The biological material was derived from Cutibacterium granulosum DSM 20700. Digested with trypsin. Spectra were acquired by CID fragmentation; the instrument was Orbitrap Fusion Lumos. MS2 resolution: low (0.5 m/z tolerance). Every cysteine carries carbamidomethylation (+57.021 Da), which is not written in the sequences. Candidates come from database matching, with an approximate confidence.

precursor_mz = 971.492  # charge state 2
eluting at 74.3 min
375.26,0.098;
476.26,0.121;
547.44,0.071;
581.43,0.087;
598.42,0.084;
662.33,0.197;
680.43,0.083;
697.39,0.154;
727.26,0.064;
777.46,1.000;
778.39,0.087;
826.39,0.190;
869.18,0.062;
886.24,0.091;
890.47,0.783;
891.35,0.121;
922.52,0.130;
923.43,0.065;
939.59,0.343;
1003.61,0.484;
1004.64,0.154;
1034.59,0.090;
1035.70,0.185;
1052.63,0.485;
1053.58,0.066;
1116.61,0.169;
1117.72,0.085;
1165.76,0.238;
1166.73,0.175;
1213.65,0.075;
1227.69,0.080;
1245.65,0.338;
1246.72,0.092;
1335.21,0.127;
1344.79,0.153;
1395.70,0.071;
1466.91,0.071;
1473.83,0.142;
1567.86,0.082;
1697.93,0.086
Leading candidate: GNPTVEVEIILDDATEAR
Probability correct: 99%
Other contenders: nothing close
Chemical formula: C82H136N22O32
Calculated mass: 1940.9691 Da
Cleavages seen: 12 of 17
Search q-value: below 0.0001
Organism: Cutibacterium granulosum
Precursor neutral mass: 1940.969 Da
Fragment ions:
y3 375.26
y4 476.26
y5 547.44
y6 662.33
y7 777.46
y8 890.47
y9 1003.61
y10 1116.61
y11 1245.65
y12 1344.79
y13 1473.83
y16++ 886.24
b6 598.42
b7 697.39
b8 826.39
b9 939.59
b10 1052.63
b11 1165.76
b13 1395.70
b14 1466.91
b15 1567.86
y11-H2O 1227.69
b6-NH3 581.43
b7-NH3 680.43
b9-NH3 922.52
b10-H2O 1034.59
b10-NH3 1035.70
y7 13C 778.39
y8 13C 891.35
b9-NH3 13C 923.43
y9 13C 1004.64
b10 13C 1053.58
y10 13C 1117.72
b11 13C 1166.73
y11 13C 1246.72